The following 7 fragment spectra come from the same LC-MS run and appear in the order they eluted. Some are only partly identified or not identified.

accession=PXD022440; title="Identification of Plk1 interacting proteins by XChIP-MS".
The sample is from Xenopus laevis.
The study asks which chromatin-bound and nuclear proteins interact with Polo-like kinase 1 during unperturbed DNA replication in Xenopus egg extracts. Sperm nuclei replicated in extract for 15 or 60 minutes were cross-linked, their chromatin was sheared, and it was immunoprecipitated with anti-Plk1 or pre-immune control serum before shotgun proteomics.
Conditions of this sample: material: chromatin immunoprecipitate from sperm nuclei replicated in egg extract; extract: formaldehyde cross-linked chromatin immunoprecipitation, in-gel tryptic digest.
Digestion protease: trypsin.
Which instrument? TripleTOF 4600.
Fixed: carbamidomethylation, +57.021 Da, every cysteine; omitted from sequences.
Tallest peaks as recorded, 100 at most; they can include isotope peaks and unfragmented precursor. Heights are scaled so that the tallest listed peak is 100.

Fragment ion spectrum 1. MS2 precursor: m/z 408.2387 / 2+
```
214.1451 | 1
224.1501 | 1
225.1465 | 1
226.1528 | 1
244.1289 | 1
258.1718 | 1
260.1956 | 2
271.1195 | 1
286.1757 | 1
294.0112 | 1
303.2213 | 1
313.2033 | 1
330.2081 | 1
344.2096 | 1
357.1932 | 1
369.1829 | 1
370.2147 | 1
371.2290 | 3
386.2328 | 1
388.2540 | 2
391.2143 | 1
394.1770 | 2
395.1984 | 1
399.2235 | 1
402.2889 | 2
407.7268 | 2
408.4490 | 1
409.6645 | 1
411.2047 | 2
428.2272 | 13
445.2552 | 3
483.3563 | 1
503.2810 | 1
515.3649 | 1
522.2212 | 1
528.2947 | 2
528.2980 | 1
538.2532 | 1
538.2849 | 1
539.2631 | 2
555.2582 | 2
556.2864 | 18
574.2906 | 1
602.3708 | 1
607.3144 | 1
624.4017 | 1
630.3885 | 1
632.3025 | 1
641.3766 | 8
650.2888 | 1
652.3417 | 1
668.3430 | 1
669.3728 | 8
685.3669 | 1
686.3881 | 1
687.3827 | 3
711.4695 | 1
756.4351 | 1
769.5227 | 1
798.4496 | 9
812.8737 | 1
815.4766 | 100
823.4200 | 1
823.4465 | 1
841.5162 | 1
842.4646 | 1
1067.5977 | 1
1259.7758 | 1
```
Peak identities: precursor (815.4766) | b5 (556.2864) | b4 (428.2272) | b6 (669.3728) | a6 (641.3766) | y6 (687.3827) | y3-NH3 (371.2290) | y2 (260.1956) | y3 (388.2540) | a5 (528.2947) | b5-NH3 (539.2631) | b4-NH3 (411.2047) | b6-NH3 (652.3417)
ID: KNGQQLK
How sure: more likely than not, 65%
Also possible: another sequence or form (less likely, 35%)

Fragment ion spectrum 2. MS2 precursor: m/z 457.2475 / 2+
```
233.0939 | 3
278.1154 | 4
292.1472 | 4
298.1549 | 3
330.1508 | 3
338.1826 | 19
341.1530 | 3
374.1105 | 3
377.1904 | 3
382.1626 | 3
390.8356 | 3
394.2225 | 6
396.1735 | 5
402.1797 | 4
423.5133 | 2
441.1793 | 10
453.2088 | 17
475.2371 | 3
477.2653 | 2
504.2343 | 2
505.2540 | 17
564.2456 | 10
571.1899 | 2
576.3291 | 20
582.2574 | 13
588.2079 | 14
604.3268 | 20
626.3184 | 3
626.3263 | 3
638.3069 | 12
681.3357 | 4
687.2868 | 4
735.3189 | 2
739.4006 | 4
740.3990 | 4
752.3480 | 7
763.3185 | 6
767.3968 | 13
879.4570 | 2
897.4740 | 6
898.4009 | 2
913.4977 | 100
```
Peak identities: b5 (604.3268) | a5 (576.3291) | b4 (505.2540) | b6 (767.3968) | b3 (377.1904)
ID: RGYQVYK
How sure: about even, 55%
Also possible: another sequence or form (about even, 45%)

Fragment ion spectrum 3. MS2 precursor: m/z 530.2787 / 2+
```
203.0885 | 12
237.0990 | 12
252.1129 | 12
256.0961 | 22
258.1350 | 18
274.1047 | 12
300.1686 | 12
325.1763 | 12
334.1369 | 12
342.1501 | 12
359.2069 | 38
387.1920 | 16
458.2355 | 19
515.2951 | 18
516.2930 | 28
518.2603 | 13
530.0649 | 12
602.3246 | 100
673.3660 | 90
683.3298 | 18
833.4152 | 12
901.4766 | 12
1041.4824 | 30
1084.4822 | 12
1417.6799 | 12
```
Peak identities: none
ID: unassigned

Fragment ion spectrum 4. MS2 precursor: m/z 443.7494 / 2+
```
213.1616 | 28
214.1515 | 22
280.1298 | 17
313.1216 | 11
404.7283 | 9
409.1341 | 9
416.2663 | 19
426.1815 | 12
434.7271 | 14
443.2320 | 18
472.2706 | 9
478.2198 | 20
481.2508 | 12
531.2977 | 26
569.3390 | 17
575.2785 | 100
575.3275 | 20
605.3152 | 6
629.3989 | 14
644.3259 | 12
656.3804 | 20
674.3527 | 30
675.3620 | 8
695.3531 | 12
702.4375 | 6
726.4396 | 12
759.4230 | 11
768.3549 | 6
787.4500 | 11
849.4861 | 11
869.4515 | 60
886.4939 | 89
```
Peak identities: y5 (575.2785) | precursor (886.4939) | y6 (674.3527) | b2 (213.1616) | y4 (478.2198) | y6+i (675.3620)
ID: VLVPSTDR
How sure: about even, 45%
Also possible: another sequence or form (about even, 55%)

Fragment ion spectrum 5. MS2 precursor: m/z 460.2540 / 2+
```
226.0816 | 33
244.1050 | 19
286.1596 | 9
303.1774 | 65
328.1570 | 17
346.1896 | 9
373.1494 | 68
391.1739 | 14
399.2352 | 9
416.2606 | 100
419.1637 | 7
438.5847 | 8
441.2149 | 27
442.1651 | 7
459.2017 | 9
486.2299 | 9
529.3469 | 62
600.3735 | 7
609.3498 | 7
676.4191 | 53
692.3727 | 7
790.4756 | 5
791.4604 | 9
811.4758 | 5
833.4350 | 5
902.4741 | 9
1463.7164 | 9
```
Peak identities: y3 (416.2606) | b3-H2O (373.1494) | y4 (529.3469) | y5 (676.4191) | b2-H2O (226.0816) | y3-NH3 (399.2352) | b4-H2O (486.2299)
ID: QDFLQLR
How sure: highly likely, 85%
Also possible: another sequence or form (less likely, 15%)
Chemical formula: C41H66N12O12
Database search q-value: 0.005
Order not shown by the fragments: Q1-D2, Q5-R7

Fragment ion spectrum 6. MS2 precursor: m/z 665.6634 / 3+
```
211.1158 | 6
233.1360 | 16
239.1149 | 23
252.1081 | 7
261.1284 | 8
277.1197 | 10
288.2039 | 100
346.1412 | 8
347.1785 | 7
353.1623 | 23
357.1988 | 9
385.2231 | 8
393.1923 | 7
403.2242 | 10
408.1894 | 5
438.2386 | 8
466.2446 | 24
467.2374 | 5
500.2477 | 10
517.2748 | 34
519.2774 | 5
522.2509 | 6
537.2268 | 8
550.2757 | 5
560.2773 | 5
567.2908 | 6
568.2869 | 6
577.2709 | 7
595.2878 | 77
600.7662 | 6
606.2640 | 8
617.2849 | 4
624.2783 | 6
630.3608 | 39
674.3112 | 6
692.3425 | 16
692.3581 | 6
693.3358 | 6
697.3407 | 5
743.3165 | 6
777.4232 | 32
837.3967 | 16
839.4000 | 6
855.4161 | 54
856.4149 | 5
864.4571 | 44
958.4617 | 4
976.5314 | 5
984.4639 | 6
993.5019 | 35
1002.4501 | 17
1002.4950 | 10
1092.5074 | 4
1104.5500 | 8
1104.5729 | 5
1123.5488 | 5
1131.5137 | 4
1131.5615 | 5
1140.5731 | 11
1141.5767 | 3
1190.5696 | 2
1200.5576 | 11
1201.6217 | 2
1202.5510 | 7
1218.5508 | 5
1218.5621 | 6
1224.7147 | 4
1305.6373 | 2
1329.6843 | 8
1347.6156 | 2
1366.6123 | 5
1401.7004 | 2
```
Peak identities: none
ID: unknown

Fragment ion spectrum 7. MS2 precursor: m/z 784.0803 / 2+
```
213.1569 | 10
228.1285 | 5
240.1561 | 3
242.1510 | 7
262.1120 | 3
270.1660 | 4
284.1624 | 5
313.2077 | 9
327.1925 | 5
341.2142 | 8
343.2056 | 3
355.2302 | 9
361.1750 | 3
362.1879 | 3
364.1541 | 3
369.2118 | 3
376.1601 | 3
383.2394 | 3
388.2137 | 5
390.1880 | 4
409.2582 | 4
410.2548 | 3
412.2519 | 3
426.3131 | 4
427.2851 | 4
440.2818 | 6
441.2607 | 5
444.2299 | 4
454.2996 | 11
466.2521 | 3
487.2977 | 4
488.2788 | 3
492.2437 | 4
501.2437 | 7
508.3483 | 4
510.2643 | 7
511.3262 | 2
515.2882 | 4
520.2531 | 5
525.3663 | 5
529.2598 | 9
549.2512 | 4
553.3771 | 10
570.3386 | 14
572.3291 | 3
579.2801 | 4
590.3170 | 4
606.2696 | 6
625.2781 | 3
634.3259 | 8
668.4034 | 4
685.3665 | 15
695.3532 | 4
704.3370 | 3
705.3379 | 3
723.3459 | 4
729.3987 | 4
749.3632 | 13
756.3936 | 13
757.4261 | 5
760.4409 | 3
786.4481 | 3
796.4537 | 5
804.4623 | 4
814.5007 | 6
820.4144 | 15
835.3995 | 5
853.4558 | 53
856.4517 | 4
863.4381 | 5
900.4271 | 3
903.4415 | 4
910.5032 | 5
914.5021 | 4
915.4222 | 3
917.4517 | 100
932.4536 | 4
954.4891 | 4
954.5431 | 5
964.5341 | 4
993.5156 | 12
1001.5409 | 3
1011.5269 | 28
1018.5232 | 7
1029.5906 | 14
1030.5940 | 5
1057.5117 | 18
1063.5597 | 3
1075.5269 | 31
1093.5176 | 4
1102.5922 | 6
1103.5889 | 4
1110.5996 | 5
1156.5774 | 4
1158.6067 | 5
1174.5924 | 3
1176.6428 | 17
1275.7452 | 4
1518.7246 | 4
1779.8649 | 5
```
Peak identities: none
ID: unassigned